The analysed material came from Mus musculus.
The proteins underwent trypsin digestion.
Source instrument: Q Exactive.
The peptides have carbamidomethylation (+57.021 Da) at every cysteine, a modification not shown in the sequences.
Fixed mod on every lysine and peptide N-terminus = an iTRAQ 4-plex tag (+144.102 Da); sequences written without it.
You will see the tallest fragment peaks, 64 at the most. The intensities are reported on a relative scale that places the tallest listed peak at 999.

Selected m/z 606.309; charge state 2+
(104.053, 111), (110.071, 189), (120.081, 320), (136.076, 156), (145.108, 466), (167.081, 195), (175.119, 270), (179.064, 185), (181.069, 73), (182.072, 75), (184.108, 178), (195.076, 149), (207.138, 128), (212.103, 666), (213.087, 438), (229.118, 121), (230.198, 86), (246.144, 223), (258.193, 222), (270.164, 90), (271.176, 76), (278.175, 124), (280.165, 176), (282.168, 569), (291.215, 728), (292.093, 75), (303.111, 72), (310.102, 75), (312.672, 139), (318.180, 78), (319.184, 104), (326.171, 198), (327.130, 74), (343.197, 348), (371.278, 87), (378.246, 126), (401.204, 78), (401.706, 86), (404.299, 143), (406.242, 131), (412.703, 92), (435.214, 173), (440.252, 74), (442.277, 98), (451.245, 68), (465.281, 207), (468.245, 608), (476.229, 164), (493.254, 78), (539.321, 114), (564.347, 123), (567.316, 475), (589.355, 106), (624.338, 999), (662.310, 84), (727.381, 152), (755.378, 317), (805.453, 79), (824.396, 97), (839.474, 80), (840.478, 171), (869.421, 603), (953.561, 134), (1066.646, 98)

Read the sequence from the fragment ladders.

The precursor m/z of 606.309 at charge 2+ translates to a neutral mass of 1210.603 Da.

In the b series, reading runs from the N-terminus and begins at a proton (1.007):
b1 282.168: +281.161 = H with the terminal +144.10
b2 468.245: +186.077 = W
b3 567.316: +99.071 = V
b4 624.338: +57.022 = G
b5 755.378: +131.040 = M
b6 869.421: +114.043 = N
Spacing between the final b ion and MH+ minus water: 324.18 = a gap (residues unknown)

From these steps alone: HWVGMN<324.18>.

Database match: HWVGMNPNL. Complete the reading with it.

PNL weighs 324.180, for the gap of 324.18.
Whole peptide: calculated 1210.604 Da, measured 1210.603.

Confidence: near certain, 99%
Peak identities:
y2 246.144
y3 343.197
b1 282.168
b2 468.245
b3 567.316
b4 624.338
b4^2 312.672
b5 755.378
b6 869.421
b6^2 435.214
y2-NH3 229.118
y3-NH3 326.171
a2 440.252
a3 539.321
a5 727.381
int(NP-CO) 184.108
int(NP) 212.103
int(GMN) 303.111
Imm-M 104.053
Imm-H 110.071
tag ion 145.108